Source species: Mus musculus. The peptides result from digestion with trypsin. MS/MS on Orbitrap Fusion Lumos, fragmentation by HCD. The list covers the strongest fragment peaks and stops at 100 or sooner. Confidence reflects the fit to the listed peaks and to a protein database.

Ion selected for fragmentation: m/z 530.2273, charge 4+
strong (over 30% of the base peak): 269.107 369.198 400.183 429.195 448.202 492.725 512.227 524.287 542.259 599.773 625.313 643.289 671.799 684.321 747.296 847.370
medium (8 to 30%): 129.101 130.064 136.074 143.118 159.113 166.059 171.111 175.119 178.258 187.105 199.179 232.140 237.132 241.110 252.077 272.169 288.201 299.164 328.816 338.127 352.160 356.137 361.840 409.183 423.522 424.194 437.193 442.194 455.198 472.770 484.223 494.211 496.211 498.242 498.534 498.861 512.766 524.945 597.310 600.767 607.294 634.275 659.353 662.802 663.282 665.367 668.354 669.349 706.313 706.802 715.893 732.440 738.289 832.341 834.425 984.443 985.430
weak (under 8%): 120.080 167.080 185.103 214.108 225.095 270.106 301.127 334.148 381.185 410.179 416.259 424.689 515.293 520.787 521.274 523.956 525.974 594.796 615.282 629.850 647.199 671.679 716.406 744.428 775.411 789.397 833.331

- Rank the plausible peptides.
  MHSVGIC[+47.9847]GSDVHYWEHGR
Est. probability: 0.90
Other possibilities: n/a

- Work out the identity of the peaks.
  175.119 -> y1 | 232.140 -> y2 | 369.198 -> y3 | 185.103 -> y3++ | 498.242 -> y4 | 684.321 -> y5 | 424.194 -> y6++ | 984.443 -> y7 | 492.725 -> y7++ | 328.816 -> y7+++ | 542.259 -> y8++ | 361.840 -> y8+++ | 599.773 -> y9++ | 400.183 -> y9+++ | 643.289 -> y10++ | 429.195 -> y10+++ | 671.799 -> y11++ | 448.202 -> y11+++ | 747.296 -> y12++ | 498.534 -> y12+++ | 832.341 -> y14++ | 269.107 -> b2 | 356.137 -> b3 | 512.227 -> b5 | 625.313 -> b6 | 833.331 -> b8 | 334.148 -> y5-NH3++ | 634.275 -> y10-H2O++ | 662.802 -> y11-H2O++ | 663.282 -> y11-NH3++ | 738.289 -> y12-H2O++ | 338.127 -> b3-H2O | 437.193 -> b4-H2O | 607.294 -> b6-H2O | 241.110 -> a2 | 525.974 -> precursor-NH3++++ | 143.118 -> internal-GI-CO | 171.111 -> internal-GI | 237.132 -> internal-VH | 301.127 -> internal-HY | 352.160 -> internal-DVH | 381.185 -> internal-HSVG | 136.074 -> imm. Y

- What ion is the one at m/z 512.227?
  The ion at m/z 512.227 is b5, corresponding to the first 5 residues (MHSVG), charge 1+.

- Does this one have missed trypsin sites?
  None.

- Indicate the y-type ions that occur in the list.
  y1, y2, y3, y4, y5, y6, y7, y8, y9, y10, y11, y12 and y14.

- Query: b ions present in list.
  b2, b3, b5, b6 and b8.